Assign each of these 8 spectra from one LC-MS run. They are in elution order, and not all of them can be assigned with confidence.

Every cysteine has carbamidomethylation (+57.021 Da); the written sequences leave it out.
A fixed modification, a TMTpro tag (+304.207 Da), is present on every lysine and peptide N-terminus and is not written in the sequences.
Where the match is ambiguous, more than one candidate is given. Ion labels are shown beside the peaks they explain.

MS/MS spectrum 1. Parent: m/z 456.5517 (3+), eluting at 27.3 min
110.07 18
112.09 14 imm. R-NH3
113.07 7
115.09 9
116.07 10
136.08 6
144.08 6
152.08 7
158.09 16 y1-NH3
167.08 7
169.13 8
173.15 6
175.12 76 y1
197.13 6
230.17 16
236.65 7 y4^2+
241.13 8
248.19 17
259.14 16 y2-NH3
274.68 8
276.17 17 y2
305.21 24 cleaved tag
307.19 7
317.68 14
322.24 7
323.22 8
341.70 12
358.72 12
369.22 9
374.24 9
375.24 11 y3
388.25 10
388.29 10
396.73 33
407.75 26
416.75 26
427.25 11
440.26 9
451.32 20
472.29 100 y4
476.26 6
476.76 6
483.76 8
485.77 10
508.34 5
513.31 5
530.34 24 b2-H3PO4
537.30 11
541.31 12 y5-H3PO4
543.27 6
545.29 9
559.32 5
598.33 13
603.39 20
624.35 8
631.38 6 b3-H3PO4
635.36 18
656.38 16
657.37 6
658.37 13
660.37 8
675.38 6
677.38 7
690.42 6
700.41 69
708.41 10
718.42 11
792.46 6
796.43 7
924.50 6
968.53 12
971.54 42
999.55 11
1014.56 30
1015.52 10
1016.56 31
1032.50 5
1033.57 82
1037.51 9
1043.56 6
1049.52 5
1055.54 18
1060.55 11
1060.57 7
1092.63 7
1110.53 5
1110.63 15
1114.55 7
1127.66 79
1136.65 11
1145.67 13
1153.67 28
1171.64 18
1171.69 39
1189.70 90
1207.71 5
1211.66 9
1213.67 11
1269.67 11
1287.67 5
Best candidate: S[Phospho]RTS[Phospho]PVTR
Confidence: 55%
Alternatives: SRT[Phospho]S[Phospho]PVTR 40%
The doubt is over which residue is modified.
Protein's organism: Mus musculus

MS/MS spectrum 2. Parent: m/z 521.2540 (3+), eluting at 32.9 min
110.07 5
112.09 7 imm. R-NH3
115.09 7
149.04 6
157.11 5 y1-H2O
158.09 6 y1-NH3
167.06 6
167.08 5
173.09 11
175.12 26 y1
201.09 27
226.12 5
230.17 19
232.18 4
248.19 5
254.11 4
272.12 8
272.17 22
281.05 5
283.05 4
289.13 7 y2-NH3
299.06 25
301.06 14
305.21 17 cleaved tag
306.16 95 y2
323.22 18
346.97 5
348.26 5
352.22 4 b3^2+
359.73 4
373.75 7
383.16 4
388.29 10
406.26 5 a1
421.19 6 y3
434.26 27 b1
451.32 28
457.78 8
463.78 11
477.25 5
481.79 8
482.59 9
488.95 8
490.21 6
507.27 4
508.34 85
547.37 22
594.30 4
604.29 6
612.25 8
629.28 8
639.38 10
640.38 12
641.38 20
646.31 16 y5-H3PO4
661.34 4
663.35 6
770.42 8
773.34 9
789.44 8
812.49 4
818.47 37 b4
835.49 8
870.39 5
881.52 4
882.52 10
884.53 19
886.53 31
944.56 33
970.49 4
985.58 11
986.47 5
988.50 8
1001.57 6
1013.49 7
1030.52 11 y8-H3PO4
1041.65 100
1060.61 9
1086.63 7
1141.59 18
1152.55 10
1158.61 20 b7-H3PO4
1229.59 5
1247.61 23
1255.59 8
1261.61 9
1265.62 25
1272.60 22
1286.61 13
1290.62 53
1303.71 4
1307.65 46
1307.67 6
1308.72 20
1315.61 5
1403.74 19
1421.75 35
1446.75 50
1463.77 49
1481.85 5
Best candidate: ELRDS[Phospho]RDMR
Confidence: 95%
Alternatives: none in contention
Monoisotopic mass: 1560.7404 Da; Error: -0.2 ppm; Matched intensity: 19%; Protein's organism: Mus musculus; Order taken from the database: L2-R3, S5-R6

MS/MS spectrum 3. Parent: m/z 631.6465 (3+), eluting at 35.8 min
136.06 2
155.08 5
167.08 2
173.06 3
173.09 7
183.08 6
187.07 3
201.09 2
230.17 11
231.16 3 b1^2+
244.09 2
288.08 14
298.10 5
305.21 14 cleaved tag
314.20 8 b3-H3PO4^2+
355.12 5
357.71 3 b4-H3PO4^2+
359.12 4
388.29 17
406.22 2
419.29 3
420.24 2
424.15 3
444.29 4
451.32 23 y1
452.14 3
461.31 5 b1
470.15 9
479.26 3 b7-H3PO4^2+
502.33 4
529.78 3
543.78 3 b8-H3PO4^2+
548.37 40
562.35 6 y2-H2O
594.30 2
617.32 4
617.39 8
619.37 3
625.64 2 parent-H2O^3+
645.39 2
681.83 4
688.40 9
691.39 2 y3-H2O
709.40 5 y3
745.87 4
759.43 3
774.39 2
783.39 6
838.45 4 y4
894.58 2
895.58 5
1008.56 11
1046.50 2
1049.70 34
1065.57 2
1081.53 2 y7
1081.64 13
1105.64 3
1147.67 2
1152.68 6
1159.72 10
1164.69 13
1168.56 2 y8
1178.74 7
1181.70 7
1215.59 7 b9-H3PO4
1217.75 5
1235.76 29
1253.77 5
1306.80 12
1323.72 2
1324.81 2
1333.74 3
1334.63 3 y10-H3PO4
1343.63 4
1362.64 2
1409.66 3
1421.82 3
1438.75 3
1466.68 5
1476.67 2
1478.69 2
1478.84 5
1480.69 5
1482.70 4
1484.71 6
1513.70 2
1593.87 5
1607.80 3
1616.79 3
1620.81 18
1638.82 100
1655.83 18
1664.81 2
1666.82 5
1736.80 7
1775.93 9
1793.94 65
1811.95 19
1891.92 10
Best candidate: RPS[Phospho]SGGEEEEK
Confidence: 80%
Alternatives: RPSS[Phospho]GGEEEEK 5%
The doubt is over which residue is modified.
Protein's organism: Mus musculus

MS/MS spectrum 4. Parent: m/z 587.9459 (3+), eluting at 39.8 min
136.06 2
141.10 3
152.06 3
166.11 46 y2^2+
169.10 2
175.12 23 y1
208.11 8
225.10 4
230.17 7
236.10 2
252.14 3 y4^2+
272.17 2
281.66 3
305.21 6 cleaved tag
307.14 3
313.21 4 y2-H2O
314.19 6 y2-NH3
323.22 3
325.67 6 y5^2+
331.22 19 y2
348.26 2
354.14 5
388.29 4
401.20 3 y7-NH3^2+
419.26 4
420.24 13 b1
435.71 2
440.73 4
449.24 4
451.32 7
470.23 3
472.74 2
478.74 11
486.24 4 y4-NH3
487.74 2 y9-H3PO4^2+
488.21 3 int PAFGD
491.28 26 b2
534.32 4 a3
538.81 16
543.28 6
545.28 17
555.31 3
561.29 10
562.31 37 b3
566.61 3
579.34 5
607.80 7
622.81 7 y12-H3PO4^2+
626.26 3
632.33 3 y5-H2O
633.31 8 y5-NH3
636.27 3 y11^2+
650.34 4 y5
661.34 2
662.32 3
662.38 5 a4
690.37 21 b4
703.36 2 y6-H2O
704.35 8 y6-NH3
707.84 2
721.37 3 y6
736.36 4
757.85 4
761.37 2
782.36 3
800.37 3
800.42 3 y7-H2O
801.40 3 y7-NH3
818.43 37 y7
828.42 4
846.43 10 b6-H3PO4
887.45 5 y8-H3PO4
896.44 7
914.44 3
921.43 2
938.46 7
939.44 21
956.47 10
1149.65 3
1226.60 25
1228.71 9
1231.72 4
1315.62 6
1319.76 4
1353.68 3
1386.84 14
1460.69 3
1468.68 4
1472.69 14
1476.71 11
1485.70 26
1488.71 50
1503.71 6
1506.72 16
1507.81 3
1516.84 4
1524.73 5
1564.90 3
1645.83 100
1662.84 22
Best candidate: DAAQSS[Phospho]PAFGDRR
Confidence: 95%
Alternatives: DAAQS[Phospho]SPAFGDRR 5%
The doubt is over which residue is modified.
Monoisotopic mass: 1760.8168 Da; Error: -0.5 ppm; Matched intensity: 36%; Protein's organism: Mus musculus; Order taken from the database: S5-S6, G10-D11

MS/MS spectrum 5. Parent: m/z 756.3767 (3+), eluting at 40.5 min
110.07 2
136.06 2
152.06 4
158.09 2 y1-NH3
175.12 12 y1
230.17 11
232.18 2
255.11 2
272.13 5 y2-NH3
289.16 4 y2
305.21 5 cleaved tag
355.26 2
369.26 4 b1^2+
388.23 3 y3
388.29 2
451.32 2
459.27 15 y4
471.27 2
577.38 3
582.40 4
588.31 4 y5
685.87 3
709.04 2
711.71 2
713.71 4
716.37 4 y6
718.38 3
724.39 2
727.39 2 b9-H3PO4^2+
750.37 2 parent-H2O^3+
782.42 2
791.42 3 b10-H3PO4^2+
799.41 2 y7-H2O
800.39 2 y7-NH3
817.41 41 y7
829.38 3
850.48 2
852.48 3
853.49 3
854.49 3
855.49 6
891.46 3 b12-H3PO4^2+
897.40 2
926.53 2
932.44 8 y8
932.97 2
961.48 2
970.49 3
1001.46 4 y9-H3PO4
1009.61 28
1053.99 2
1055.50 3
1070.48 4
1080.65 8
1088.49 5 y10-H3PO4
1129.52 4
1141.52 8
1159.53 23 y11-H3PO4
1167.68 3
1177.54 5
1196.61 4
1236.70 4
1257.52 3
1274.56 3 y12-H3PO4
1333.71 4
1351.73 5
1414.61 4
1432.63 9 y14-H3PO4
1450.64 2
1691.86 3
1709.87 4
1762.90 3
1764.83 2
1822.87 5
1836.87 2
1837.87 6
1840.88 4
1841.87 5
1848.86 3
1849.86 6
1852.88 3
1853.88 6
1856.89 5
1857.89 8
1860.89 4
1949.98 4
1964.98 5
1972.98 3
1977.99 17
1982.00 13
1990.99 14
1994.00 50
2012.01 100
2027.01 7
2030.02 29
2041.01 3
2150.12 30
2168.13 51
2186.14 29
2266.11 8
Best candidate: KGTDASS[Phospho]DTQEAVNR
Confidence: 80%
Alternatives: KGTDAS[Phospho]SDTQEAVNR 20%
The doubt is over which residue is modified.
Protein's organism: Mus musculus

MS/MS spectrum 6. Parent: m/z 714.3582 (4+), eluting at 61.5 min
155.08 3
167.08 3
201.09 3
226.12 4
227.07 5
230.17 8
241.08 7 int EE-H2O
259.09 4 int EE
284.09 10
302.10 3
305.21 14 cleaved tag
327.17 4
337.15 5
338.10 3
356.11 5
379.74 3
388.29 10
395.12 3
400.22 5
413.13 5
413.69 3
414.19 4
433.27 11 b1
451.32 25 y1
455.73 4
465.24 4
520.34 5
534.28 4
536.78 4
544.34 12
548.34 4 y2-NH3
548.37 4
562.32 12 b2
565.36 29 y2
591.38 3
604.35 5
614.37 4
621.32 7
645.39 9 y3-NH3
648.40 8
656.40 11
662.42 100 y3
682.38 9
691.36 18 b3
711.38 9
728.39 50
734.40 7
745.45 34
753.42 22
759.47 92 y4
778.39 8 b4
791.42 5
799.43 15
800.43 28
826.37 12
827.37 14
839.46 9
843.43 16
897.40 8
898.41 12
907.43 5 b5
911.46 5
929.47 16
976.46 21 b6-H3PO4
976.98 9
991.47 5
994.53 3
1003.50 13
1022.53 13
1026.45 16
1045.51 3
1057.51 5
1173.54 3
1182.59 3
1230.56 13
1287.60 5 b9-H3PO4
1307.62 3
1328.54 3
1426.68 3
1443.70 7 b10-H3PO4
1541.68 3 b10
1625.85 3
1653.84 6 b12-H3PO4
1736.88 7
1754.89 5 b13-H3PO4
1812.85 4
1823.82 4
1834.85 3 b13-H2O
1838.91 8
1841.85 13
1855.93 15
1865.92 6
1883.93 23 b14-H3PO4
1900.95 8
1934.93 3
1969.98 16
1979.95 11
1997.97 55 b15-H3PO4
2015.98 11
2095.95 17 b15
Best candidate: QEESES[Phospho]PVDRPLTENPPNK
Confidence: 99%
Alternatives: none in contention
Monoisotopic mass: 2853.4043 Da; Error: -0.2 ppm; Matched intensity: 43%; Protein's organism: Mus musculus; Order taken from the database: S6-R10, P11-N15

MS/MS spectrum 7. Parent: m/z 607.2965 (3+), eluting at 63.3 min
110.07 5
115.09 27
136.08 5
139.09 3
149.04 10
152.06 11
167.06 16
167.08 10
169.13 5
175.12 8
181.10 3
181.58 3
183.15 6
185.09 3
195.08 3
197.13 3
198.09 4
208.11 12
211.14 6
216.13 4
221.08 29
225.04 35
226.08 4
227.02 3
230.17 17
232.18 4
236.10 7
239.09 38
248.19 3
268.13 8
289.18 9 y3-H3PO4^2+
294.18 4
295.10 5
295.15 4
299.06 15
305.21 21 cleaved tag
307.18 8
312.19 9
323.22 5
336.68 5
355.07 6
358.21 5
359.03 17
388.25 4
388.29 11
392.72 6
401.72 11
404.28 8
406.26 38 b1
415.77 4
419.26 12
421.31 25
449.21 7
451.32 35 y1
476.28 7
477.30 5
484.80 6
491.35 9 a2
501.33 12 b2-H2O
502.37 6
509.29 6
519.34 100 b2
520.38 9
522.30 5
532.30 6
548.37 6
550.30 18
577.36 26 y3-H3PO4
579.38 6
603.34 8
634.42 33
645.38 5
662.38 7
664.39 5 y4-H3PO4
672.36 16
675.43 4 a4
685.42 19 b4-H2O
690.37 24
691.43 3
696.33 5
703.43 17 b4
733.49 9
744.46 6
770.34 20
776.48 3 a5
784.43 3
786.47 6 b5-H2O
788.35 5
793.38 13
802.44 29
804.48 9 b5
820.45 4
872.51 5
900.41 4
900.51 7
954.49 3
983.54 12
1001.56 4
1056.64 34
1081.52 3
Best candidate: TLPSTSS[Phospho]SGS[Phospho]K
Confidence: 55%
Alternatives: TLPSTS[Phospho]SSGS[Phospho]K 35%
The doubt is over which residue is modified.
Protein's organism: Mus musculus

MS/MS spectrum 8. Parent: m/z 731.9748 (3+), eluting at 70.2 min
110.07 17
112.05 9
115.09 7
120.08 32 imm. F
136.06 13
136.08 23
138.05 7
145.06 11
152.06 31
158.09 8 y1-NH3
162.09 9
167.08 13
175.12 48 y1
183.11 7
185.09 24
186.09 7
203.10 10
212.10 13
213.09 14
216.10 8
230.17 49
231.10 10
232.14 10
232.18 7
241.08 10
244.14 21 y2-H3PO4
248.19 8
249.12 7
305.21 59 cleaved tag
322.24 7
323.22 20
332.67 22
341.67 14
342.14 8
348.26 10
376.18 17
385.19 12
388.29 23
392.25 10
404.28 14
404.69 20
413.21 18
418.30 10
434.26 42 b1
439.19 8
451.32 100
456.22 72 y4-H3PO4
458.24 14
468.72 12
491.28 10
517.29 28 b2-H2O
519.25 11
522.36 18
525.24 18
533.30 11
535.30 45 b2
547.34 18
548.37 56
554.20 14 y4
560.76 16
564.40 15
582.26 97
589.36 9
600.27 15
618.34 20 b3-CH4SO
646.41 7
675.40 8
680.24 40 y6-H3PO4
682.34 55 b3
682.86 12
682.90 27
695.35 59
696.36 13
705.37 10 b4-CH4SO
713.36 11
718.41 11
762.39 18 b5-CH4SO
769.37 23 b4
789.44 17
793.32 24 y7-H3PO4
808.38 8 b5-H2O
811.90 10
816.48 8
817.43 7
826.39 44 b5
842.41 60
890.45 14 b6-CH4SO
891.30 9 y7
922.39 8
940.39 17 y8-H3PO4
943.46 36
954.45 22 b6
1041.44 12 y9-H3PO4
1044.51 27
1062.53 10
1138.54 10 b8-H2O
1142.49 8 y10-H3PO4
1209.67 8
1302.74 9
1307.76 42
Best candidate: ETM[Oxidation]SGQTTFLGS[Phospho]PDS[Phospho]R
Confidence: 99%
Alternatives: none in contention
Monoisotopic mass: 2192.9023 Da; Error: +0.1 ppm; Matched intensity: 34%; Order taken from the database: T7-F9, L10-S12, P13-S15

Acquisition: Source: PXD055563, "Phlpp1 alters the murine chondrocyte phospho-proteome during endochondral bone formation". This sample is of Mus musculus origin. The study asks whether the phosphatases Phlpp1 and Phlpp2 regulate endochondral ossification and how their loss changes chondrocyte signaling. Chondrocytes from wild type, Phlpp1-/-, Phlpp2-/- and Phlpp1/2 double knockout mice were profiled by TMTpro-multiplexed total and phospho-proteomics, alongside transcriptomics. Digestion enzyme: trypsin. The instrument used was Orbitrap Fusion Lumos.